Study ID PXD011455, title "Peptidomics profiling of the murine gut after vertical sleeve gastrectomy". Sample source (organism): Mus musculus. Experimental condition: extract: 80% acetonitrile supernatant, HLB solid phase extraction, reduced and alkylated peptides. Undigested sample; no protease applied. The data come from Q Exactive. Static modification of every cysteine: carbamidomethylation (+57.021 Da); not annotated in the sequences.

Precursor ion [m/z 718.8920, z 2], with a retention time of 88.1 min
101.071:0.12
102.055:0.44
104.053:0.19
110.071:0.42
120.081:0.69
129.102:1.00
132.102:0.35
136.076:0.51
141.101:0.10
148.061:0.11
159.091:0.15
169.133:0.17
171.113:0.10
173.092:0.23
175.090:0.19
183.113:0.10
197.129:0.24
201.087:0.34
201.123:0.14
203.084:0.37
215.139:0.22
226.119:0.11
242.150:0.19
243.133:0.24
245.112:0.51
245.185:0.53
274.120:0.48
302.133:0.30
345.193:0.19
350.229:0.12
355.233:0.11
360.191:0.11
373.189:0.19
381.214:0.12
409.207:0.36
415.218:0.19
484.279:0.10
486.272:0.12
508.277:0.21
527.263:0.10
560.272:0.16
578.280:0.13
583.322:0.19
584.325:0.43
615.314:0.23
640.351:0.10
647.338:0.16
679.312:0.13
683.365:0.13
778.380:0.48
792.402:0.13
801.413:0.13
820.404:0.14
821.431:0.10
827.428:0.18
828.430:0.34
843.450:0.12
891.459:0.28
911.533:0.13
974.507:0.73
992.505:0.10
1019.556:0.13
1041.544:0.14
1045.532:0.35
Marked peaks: 132.102 is y1 +L | 245.185 is y2 +I | 203.084 is b2 +MA | 274.120 is b3 +A | 373.189 is b4 +V | 486.272 is b5 +L | 615.314 is b6 +E | 778.380 is b7 +Y | 891.459 is b8 +L | 992.505 is b9 +T | 1045.532 is b10-H2O | 175.090 is a2 | 345.193 is a4 | 242.150 is int AAV | 302.133 is int TAE | 355.233 is int AAVL | 415.218 is int LTAE | 102.055 is immonium E | 104.053 is immonium M | 136.076 is immonium Y
Candidate: MAAVLEYLTAEIL, 99%
Modified residues: none
Theoretical neutral mass: 1435.7633 Da
Mass error: +4.3 ppm
Cleavages seen: 10 of 12
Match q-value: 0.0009